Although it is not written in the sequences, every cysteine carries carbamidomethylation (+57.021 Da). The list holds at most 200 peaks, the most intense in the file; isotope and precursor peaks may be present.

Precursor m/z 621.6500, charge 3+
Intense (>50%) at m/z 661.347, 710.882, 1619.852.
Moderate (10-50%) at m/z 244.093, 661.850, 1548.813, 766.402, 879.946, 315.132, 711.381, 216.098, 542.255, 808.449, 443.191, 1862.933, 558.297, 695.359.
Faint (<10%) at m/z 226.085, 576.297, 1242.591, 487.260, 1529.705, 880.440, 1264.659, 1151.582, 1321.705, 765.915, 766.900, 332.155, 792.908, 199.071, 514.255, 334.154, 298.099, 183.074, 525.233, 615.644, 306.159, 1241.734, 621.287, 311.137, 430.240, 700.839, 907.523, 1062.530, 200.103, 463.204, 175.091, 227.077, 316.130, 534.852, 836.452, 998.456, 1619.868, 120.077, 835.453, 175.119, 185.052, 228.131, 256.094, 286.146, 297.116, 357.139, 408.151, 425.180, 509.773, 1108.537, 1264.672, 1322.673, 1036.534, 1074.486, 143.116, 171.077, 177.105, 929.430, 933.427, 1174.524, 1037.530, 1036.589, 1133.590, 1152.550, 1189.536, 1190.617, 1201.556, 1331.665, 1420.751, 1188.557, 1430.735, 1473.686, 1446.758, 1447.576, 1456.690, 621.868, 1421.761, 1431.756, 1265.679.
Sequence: NEAQVGLDEVLHAGSPAR
Conf.: 99%
PTMs: none
Chemical formula: C78H127N25O28
Calculated mass: 1861.9282 Da
Precursor mass error: -0.0 ppm
Bonds covered: 14 of 17
Fragment assignments: 175.119 y1, 430.240 y4, 487.260 y5, 558.297 y6, 695.359 y7, 808.449 y8, 907.523 y9, 1036.534 y10, 1151.582 y11, 576.297 y11 2+, 1264.659 y12, 1321.705 y13, 661.347 y13 2+, 1420.751 y14, 710.882 y14 2+, 1548.813 y15, 1619.852 y16, 244.093 b2, 315.132 b3, 443.191 b4, 542.255 b5, 509.773 y10-H2O 2+, 1133.590 y11-H2O, 765.915 y15-H2O 2+, 766.402 y15-NH3 2+, 226.085 b2-H2O, 297.116 b3-H2O, 298.099 b3-NH3, 425.180 b4-H2O, 525.233 b5-NH3, 216.098 a2, 615.644 parent-H2O 3+, 1862.933 parent, 200.103 internal AQ, 661.850 y13 2+ iso1, 711.381 y14 2+ iso1, 766.900 y15-NH3 2+ iso1, 1037.530 y10 iso1, 1421.761 y14 iso1

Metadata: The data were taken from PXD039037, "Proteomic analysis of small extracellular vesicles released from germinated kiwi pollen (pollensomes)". Sampled organism(s): Actinidia chinensis. Sample details: material: extracellular vesicles from pollen; treatment: germinated pollen; medium: germination medium (10% sucrose, boric acid, calcium nitrate). Cleaved with trypsin. The experiment used TripleTOF 6600 as its mass spectrometer.